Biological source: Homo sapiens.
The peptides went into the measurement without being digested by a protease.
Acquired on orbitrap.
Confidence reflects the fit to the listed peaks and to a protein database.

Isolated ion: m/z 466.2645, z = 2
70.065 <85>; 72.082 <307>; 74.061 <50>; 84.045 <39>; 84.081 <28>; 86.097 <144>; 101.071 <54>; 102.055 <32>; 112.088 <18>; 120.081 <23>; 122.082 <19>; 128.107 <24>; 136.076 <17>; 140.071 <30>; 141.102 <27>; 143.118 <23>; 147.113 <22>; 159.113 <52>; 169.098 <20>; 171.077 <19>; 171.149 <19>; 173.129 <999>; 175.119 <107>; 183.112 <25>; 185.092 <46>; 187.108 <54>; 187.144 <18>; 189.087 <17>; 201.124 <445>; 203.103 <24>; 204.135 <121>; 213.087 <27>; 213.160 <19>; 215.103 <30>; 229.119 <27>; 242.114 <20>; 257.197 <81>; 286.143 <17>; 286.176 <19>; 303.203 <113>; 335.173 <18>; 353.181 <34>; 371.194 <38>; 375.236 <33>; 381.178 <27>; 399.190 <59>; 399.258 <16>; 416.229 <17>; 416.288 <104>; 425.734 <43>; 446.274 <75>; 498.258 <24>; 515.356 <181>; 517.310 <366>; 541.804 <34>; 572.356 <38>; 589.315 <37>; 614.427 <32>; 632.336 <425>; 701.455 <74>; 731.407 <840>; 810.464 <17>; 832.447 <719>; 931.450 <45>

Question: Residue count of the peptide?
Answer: 9 residues.

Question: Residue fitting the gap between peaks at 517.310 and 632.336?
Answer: gap=115.026; residue=aspartate (D); residue mass=115.027

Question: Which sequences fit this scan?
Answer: TVVDAASLR (confidence 99%)

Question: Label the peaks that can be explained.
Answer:
72.082  Imm-V
74.061  a1
86.097  Imm-L/I
112.088  Imm-R-NH3
173.129  a2
175.119  y1
183.112  b2-H2O
187.108  internal VD-CO
201.124  b2
215.103  internal VD
286.143  internal VDA
375.236  y3
446.274  y4
517.310  y5
632.336  y6
731.407  y7